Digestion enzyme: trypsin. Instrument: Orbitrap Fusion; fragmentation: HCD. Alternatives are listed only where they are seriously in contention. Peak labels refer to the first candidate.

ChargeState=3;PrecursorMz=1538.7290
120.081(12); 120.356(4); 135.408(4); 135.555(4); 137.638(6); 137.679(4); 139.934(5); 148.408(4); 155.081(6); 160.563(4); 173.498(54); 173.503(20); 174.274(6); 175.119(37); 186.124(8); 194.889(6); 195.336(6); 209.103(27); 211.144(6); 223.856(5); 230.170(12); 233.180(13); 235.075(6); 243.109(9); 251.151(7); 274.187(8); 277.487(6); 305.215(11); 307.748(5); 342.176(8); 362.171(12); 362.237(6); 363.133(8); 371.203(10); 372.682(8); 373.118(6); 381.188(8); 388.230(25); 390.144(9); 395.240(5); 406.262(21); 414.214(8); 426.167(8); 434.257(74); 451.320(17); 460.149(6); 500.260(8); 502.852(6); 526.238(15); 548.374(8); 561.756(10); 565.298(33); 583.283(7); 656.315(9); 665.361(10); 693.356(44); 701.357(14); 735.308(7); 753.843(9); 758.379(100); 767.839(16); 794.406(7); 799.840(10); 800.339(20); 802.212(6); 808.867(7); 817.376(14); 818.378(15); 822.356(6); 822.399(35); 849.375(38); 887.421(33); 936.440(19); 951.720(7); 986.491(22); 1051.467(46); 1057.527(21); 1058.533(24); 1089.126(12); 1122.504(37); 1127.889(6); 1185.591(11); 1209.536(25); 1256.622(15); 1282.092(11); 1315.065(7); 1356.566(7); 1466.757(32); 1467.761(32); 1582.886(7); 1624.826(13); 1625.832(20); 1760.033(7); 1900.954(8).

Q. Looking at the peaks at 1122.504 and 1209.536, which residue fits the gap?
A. The gap amounts to 87.032; the matching residue is serine (S) at residue mass 87.032.

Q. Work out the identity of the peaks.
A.
m/z 175.119: y1+
m/z 274.187: y2+
m/z 388.230: y3+
m/z 701.357: y6+
m/z 758.379: y7+
m/z 887.421: y8+
m/z 986.491: y9+
m/z 1057.527: y10+
m/z 1185.591: y11+
m/z 1256.622: y12+
m/z 1466.757: y14+
m/z 1624.826: y16+
m/z 434.257: b1+
m/z 565.298: b2+
m/z 693.356: b3+
m/z 822.399: b4+
m/z 936.440: b5+
m/z 1051.467: b6+
m/z 1122.504: b7+
m/z 1209.536: b8+
m/z 1356.566: b9+
m/z 371.203: y3-NH3+
m/z 342.176: y6-H2O++
m/z 406.262: a1+
m/z 665.361: a3+
m/z 794.406: a4+
m/z 155.081: GP internal
m/z 209.103: HA internal
m/z 211.144: PL internal
m/z 235.075: SM(ox) internal
m/z 243.109: QN internal
m/z 251.151: LH internal
m/z 362.171: VFD internal
m/z 363.133: SM(ox)Q internal
m/z 381.188: HATA internal
m/z 390.144: M(ox)QN internal
m/z 414.214: YLH internal
m/z 426.167: FDY internal
m/z 120.081: imm F
m/z 305.215: cleaved tag
m/z 1058.533: y10+ isotope
m/z 1467.761: y14+ isotope
m/z 1625.832: y16+ isotope

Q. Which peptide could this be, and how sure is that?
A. (tmtpro)-EMQENDASM(ox)QNVVFDYLHATAFQGTPLAQAVEGPSENVR
Assignment confidence: 99%

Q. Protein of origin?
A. Cytochrome b-c1 complex subunit 1, mitochondrial (Uqcrc1, Q68FY0), residues 171 to 209.

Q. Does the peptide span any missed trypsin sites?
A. None were missed.

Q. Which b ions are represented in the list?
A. b1, b2, b3, b4, b5, b6, b7, b8 and b9.